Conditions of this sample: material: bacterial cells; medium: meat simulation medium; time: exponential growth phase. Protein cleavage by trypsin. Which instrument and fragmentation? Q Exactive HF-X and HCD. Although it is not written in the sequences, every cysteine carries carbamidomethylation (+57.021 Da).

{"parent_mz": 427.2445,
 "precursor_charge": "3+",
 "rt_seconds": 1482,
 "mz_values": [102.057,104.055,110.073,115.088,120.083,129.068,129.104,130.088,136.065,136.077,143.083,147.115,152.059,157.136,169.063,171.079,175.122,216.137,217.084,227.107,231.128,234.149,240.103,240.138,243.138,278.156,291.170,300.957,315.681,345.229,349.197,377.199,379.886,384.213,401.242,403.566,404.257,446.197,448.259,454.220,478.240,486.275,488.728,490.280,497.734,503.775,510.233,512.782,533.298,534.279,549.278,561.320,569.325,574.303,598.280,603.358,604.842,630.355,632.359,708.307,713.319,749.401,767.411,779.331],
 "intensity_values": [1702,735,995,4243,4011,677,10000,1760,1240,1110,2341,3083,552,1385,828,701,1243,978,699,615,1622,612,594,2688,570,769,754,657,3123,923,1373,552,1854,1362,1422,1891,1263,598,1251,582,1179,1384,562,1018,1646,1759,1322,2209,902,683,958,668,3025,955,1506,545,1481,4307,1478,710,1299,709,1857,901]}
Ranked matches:
1) AAIEKHPELGSK	99%
Error: +14.4 ppm
Assigned peaks: [(102.057, "imm. E"), (110.073, "imm. H"), (115.088, "a2"), (129.104, "y1-18"), (130.088, "y1-17"), (143.083, "b2"), (147.115, "y1"), (216.137, "y2-18"), (227.107, "internal PE"), (234.149, "y2"), (243.138, "internal IE"), (291.170, "y3"), (315.681, "y6(2+)"), (379.886, "y10(3+)"), (384.213, "y7(2+)"), (403.566, "y11(3+)"), (404.257, "y4"), (448.259, "y8(2+)"), (486.275, "b9-18(2+)"), (503.775, "y9-18(2+)"), (512.782, "y9(2+)"), (533.298, "y5"), (569.325, "y10(2+)"), (604.842, "y11(2+)"), (630.355, "y6"), (632.359, "b6-18"), (749.401, "y7-18"), (767.411, "y7")]